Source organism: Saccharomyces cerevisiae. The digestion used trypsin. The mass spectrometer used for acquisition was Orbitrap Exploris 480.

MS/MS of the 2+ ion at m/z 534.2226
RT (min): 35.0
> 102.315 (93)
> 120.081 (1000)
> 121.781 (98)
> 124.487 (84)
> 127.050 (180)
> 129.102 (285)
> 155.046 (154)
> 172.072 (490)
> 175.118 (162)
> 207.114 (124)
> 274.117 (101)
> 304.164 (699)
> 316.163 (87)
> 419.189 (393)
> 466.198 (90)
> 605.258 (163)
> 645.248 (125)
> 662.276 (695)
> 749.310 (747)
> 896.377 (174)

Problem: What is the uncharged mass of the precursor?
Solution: 1066.431 Da; that is (m/z − 1.00728) times 2.

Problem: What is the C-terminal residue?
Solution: R (arginine).

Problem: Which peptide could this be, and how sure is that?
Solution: GNFSGAN[+0.9840]DER
Probability correct: 0.98

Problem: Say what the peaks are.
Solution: F immonium (120.081) | b_2-NH3 (155.046) | b_2 (172.072) | y_1 (175.118) | y_2 (304.164) | y_3 (419.189) | y_5 (605.258) | y_6-NH3 (645.248) | y_6 (662.276) | y_7 (749.310) | y_8 (896.377)

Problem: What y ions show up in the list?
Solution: y1, y2, y3, y5, y6, y7 and y8.